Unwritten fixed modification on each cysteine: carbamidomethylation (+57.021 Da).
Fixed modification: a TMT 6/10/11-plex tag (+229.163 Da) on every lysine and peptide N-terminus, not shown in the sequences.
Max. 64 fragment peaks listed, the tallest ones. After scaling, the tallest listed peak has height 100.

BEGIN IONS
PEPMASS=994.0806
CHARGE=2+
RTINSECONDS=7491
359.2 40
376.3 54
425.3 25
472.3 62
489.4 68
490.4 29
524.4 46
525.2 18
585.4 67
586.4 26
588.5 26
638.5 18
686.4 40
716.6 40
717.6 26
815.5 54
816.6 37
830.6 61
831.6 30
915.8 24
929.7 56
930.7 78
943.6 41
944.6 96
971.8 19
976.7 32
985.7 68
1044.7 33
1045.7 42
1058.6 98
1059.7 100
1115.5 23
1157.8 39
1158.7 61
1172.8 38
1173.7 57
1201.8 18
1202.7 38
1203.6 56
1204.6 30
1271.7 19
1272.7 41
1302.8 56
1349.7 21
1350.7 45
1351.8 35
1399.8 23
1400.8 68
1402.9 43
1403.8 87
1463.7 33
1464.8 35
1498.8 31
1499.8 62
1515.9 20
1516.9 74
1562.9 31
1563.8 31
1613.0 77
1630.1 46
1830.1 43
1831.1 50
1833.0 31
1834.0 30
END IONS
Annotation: 1058.6 b7+; 489.4 y2+; 585.4 b3+; 472.3 b2+; 830.6 y6+; 929.7 y7+; 376.3 y1+; 815.5 b5+; 1402.9 y11+; 943.6 b6+; 359.2 b1+; 686.4 b4+; 716.6 y5+; 1157.8 b8+; 1172.8 y9+; 816.6 b5+ isotope; 1044.7 y8+; 1498.8 b12+; 831.6 y6+ isotope; 490.4 y2+ isotope; 586.4 b3+ isotope; 588.5 y3+; 1399.8 b11+; 1515.9 y12+; 1271.7 b9+
Peptide call: EILTEQDVNGAVLK (prob. 99%)
Chemical formula: C82[13C]8H153N19[15N]2O28; Monoisotopic mass: 1986.1403 Da; Mass error: +3.2 ppm; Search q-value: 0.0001; Protein's organism: Homo sapiens; Order not fixed by the main ion series: G10-A11

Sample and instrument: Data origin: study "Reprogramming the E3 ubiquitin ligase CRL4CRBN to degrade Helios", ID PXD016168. This sample is of Homo sapiens origin. Experimental condition: run type: fraction series; strain: Jurkat; material: cells; health: T-cell acute lymphoblastic leukemia cell line; time: 4 hours; tmt channels: vehicle (DMSO) x3, ALV1 1 µM, ALV2 1 µM; fraction: 11. Peptides were generated by digestion with trypsin. Fragmentation was carried out by CID, with Orbitrap Fusion Lumos as the instrument. Fragment tolerance: 0.5 m/z.